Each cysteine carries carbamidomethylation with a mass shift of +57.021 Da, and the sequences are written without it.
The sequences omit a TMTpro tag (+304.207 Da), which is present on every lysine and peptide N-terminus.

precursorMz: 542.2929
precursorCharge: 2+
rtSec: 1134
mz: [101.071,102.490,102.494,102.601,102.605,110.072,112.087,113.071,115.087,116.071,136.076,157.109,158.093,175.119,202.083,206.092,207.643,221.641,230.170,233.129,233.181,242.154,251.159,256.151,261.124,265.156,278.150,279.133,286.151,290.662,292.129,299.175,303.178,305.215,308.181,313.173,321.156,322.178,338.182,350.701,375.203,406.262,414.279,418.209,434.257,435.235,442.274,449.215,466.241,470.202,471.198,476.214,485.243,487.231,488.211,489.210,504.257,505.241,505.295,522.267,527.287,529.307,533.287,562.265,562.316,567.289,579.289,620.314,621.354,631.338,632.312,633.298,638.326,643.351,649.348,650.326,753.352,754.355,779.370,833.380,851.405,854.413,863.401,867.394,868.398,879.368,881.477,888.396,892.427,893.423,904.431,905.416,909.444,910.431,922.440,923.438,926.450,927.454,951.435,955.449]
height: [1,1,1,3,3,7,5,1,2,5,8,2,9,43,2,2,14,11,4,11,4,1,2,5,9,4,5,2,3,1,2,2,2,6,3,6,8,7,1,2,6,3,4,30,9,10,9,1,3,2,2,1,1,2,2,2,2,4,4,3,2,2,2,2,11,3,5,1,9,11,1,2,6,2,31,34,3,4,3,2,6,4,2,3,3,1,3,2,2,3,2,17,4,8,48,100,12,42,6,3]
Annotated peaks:
y1: 175.119
y6: 650.326
b4: 649.348
y3-NH3: 418.209
b4-H2O: 631.338
b3: 562.316
y3: 435.235
a4: 621.354
b1: 434.257
y1-NH3: 158.093
immonium Y: 136.076
y2-NH3: 321.156
cleaved tag: 305.215
immonium R-NH3: 112.087
y5: 579.289
y4-NH3: 505.241
b2: 505.295
a1: 406.262
y4: 522.267
y6-NH3: 633.298
y1-H2O: 157.109
prec-H2O(2+): 533.287
y4-H2O: 504.257
y5-NH3: 562.265
y6-H2O: 632.312
y2: 338.182
Assignment: EAGSPYR
Certainty: firm, 99%
Theoretical neutral mass: 1082.5681 Da
Explained intensity: 35%
Backbone bonds with an ion: 6 of 6
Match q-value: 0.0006
From protein: Cadherin-17 (CDH17, Q12864)
Species: Homo sapiens

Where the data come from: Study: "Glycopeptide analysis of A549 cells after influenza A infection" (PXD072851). The sample: organism: Homo sapiens; influenza A virus; strain: A549; material: cells; fraction: F13. The protease here was trypsin. The fragments were produced by HCD.